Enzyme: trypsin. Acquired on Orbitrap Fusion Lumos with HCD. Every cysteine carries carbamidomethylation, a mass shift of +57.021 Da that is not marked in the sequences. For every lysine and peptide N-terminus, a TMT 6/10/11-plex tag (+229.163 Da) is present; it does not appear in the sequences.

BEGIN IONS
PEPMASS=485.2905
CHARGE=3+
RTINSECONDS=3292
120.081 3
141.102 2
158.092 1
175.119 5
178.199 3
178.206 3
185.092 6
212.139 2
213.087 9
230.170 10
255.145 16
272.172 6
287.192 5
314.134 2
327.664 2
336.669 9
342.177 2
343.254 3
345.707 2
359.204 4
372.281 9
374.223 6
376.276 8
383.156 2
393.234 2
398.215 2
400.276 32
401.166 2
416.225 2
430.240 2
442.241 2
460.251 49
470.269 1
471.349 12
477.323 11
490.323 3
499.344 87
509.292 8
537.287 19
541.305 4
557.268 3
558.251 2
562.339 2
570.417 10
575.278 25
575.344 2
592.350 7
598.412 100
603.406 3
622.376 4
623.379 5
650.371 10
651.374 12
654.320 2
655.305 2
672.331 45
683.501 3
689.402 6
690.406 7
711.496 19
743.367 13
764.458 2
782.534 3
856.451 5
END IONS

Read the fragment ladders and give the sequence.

The precursor has m/z 485.2905 and charge 3+, which gives a neutral mass of 1452.850 Da.

Reading from the C-terminal end, the y series starts at water plus a proton (19.018):
y1 175.119: +156.101 = R
y2 272.172: +97.053 = P
y3 359.204: +87.032 = S
y4 460.251: +101.047 = T
y5 575.278: +115.027 = D
y6 672.331: +97.053 = P
y7 743.367: +71.036 = A
y8 856.451: +113.084 = L/I
From the last y ion up to MH+: 597.41 = a gap (residues unknown)

b ladder, read from the N-terminal end, beginning with a proton (1.007):
b1 287.192: +286.185 = G with the terminal +229.16
b2 400.276: +113.084 = L/I
b3 499.344: +99.068 = V
b4 598.412: +99.068 = V
b5 711.496: +113.084 = L/I
b6 782.534: +71.038 = A

The matching peptide is GLVVIAPDTSPR; 1452.850 Da is its calculated mass. The ladders do not distinguish L from I.

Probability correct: 99%
Annotated peaks: {"158.09": "y1-NH3", "175.12": "y1", "185.09": "int. SP", "213.09": "int. PD", "230.17": "tag ion", "255.15": "y2-NH3", "272.17": "y2", "287.19": "b1", "314.13": "int. PDT", "327.66": "y6-H2O(2+)", "336.67": "y6(2+)", "342.18": "y3-NH3", "359.20": "y3", "372.28": "a2", "400.28": "b2", "401.17": "int. PDTS", "442.24": "y4-H2O", "460.25": "y4", "471.35": "a3", "499.34": "b3", "557.27": "y5-H2O", "558.25": "y5-NH3", "570.42": "a4", "575.28": "y5", "598.41": "b4", "654.32": "y6-H2O", "655.31": "y6-NH3", "672.33": "y6", "683.50": "a5", "711.50": "b5", "743.37": "y7", "782.53": "b6", "856.45": "y8"}